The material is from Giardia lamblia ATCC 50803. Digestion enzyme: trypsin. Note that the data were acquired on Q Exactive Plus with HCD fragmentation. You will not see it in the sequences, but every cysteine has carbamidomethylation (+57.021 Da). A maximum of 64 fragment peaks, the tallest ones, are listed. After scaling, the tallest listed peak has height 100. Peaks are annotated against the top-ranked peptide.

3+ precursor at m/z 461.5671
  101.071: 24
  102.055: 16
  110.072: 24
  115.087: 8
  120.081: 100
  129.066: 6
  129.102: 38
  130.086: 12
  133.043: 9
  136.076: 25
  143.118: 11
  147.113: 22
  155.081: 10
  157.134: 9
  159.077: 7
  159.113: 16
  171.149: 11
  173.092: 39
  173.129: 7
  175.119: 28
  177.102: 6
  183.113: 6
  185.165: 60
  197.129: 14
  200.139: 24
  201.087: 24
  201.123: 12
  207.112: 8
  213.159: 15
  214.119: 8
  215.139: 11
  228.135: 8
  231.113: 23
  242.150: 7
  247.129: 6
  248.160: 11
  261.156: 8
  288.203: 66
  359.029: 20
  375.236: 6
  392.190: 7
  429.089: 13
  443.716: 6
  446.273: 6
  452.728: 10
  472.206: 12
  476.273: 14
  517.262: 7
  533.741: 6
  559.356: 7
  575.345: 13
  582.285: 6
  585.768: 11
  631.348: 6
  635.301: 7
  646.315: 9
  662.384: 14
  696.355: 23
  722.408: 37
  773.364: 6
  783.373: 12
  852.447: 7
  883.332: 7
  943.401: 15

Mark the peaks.
175.119	y1 +R
288.203	y2 +I
646.315	y5 +END
783.373	y6 +H
392.190	y6²⁺
943.401	y7 +C
472.206	y7²⁺
585.768	y9²⁺ +NI
635.301	y10²⁺ +V
213.159	b2 +LV
185.165	a2
102.055	imm. E
110.072	imm. H
133.043	imm. C(cam)

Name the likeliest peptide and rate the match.
  LVNICHENDIR | confident, 99%

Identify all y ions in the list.
y1, y2, y5, y6, y7, y9 and y10.

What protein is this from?
WD40 repeat protein (GL50803_0010822, A8B6Z3, Giardia intestinalis), residues 174 to 184.

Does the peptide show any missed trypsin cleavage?
Count: 0.

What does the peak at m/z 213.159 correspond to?
The m/z 213.159 peak is b2, meaning the first 2 residues (LV), charge 1+.